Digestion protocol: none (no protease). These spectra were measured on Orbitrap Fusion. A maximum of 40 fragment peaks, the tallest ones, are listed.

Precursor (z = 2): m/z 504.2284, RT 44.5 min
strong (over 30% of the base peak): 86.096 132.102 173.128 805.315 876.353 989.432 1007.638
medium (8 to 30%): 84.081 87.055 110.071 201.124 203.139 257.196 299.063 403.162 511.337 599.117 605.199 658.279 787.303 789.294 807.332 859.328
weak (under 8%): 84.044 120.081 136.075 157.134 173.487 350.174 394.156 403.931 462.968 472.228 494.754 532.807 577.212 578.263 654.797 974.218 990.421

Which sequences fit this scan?
SLNDGGNM(ox)AL [99%]

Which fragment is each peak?
y_1	132.102
y_2	203.139
y_3	350.174
y_6	578.263
y_8	807.332
b_2	201.124
b_7	658.279
b_8	805.315
b_9	876.353
b_8-H2O	787.303
b_9-NH3	859.328
a_2	173.128
precursor-CH4SO^2	472.228
imm(L/I)	86.096
imm(N)	87.055

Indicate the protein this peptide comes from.
Myb-related protein A (MYBL1, P10243), residues 467 to 476.